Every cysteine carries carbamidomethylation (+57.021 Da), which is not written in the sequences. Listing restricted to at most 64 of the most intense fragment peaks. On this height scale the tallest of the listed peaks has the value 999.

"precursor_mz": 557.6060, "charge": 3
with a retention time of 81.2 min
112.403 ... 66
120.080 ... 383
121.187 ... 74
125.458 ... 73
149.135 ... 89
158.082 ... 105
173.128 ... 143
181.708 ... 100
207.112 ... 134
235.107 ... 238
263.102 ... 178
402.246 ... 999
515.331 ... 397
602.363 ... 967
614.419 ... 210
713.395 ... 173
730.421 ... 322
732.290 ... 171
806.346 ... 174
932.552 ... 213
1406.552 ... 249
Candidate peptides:
#1 FSIDFDESQSIGK(ac)R [0.40]
Measured neutral mass: 1669.796 Da
Fragment assignments:
402.246 y3
515.331 y4
602.363 y5
730.421 y6
235.107 b2
713.395 y6-NH3
207.112 a2
263.102 DF internal
120.080 imm(F)

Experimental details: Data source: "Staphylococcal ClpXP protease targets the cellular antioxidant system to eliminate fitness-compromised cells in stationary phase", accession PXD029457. The specimen is from Staphylococcus aureus. Protein digestion was performed with trypsin. The instrument in this experiment was Orbitrap Fusion Lumos.